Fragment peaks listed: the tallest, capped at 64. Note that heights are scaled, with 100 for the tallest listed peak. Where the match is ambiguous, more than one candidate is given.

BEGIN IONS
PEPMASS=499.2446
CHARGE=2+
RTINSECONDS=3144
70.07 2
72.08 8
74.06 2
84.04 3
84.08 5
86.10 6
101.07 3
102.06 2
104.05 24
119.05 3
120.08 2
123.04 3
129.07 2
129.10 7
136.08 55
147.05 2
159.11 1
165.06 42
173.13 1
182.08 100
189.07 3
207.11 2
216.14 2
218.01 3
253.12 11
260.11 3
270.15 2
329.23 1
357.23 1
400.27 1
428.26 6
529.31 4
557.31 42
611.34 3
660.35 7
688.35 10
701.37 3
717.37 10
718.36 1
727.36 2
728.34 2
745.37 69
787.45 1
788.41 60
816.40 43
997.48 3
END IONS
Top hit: RSIAEMGAY
Confidence: 0.99
Monoisotopic mass: 996.4699 Da; Precursor mass error: +4.8 ppm; Explained intensity: 84%; Bonds covered: 6 of 8; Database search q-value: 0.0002; Source protein: Eukaryotic translation initiation factor 2 subunit 1 (EIF2S1, P05198)
What each peak is:
immonium E-H2O: 84.04
immonium L/I: 86.10
internal GA-CO: 101.07
immonium E: 102.06
immonium M: 104.05
internal GA: 129.07
immonium Y: 136.08
y1: 182.08
internal MG: 189.07
y2: 253.12
internal MGA: 260.11
a3: 329.23
b3: 357.23
a4: 400.27
b4: 428.26
a5: 529.31
b5: 557.31
a6: 660.35
b6: 688.35
a7: 717.37
b7-H2O: 727.36
b7-NH3: 728.34
b7: 745.37
a8: 788.41
b8: 816.40
precursor: 997.48

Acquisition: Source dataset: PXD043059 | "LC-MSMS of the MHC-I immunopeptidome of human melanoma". Sample: Homo sapiens. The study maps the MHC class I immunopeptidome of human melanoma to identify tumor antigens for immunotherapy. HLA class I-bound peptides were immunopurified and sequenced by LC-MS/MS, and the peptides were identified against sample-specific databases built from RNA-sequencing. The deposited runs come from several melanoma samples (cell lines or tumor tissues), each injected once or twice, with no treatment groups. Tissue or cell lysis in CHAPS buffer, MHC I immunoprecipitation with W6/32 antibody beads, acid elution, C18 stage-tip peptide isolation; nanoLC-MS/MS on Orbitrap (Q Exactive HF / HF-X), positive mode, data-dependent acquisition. Sample details: extract: MHC class I immunoprecipitated peptides. Protease: none.